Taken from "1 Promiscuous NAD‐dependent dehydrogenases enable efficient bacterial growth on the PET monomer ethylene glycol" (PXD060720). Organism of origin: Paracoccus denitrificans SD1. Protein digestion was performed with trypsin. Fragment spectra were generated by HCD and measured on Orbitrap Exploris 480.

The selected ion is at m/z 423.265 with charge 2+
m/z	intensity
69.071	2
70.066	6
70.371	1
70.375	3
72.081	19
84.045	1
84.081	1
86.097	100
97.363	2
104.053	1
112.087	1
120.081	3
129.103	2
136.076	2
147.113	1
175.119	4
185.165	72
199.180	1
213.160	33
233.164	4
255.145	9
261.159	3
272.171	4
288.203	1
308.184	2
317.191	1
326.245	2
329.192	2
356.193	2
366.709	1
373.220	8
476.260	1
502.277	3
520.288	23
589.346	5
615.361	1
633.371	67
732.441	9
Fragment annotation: {"y1": 175.12, "y2": 272.17, "y3": 373.22, "y4": 520.29, "y5": 633.37, "y5²⁺": 317.19, "y6": 732.44, "b2": 213.16, "b3": 326.25, "y2-NH3": 255.15, "y3-NH3": 356.19, "y4-H2O": 502.28, "y5-H2O": 615.36, "y5-H2O²⁺": 308.18, "a2": 185.17, "internal-LF-CO": 233.16, "internal-LF": 261.16, "imm. P": 70.07, "imm. V": 72.08, "imm. L/I": 86.10, "imm. R-NH3": 112.09, "imm. F": 120.08}
Sequence: IVLFTPR [0.99]
Elemental formula: C41H68N10O9; Monoisotopic mass: 844.5171 Da; Intensity explained: 93%; Bond coverage: 6 of 6; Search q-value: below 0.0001; Protein: Multisubunit potassium/proton antiporter, PhaE subunit (Pden_0700, A1AZW8); Protein positions: 82-88; Taxon: Paracoccus denitrificans; Observed mass: 844.515 Da